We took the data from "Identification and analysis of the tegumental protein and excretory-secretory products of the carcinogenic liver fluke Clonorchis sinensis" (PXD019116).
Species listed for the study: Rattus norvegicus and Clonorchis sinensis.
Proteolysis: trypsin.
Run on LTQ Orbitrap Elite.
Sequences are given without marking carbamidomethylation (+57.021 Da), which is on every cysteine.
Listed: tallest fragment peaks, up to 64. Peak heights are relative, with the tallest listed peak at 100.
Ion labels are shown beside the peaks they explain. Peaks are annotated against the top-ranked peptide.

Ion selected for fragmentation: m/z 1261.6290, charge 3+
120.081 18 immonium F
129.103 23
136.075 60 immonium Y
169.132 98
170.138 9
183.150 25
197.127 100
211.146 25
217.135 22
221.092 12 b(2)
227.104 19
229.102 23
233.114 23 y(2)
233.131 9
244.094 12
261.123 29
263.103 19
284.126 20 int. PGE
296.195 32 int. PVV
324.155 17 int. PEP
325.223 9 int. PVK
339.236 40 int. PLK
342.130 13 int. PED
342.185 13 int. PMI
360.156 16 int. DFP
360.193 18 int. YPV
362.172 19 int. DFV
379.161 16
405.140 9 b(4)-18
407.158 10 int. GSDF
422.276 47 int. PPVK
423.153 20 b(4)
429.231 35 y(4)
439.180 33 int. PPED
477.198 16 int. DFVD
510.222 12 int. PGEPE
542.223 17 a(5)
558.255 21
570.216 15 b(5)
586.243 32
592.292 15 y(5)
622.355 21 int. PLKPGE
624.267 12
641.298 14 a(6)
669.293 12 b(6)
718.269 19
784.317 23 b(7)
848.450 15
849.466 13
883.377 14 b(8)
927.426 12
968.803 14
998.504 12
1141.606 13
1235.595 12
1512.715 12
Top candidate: YGSDFVDVIPLKPGEPEPPVKPPEDFPMIYPVVD
Posterior probability: 90%
PTMs: none; Molecular formula: C179H264N36O52S; Monoisotopic mass: 3781.8841 Da; Precursor error: -5.0 ppm; Backbone bonds with an ion: 9 of 33; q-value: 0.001; Measured neutral mass: 3781.865 Da; Peptide ends: one end was not made by the enzyme; Order not shown by the fragments: Y1-G2, S3-D4, I9-I29, P31-V32, V33-D34